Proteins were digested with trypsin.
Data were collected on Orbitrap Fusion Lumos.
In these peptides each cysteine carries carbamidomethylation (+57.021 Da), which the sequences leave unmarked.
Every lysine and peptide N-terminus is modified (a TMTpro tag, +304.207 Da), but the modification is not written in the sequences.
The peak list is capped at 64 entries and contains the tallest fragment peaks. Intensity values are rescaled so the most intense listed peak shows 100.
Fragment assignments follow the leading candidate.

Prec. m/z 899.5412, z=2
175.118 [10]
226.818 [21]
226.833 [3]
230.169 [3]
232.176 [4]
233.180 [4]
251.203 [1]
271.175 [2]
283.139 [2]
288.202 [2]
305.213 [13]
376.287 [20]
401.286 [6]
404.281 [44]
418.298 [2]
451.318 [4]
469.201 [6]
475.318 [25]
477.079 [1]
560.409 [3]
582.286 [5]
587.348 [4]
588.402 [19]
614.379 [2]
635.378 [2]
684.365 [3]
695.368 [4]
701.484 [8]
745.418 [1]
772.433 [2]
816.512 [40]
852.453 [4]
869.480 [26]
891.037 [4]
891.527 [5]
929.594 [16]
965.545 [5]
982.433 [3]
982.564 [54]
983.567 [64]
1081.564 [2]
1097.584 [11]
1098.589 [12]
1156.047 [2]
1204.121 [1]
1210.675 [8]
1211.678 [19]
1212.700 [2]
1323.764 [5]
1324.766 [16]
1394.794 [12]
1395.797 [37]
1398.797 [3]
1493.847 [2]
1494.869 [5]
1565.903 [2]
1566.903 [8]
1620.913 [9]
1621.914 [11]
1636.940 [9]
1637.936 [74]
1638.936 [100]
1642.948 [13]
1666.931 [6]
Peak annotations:
y1: 175.118
y2: 288.202
y3: 401.286
y5: 587.348
y7: 772.433
y8: 869.480
y9: 982.564
y10: 1097.584
y11: 1210.675
y12: 1323.764
y13: 1394.794
b1: 404.281
b2: 475.318
b3: 588.402
b4: 701.484
b5: 816.512
b6: 929.594
y2-NH3: 271.175
y6-NH3: 684.365
y8-NH3: 852.453
y9-NH3: 965.545
b12-NH3: 1493.847
a1: 376.287
a3: 560.409
int. PAN: 283.139
int. PANGE: 469.201
int. PANGEI: 582.286
whole tag: 305.213
y9 isotope: 983.567
y10 isotope: 1098.589
Peptide call: VALLDIPANGEIIR (secure)
Modifications: only the fixed ones
Formula: C75[13C]7H141N19[15N]2O23
Monoisotopic mass: 1797.0685 Da
Error: -0.3 ppm
Order not fixed by the main ion series: A8-N9, G10-E11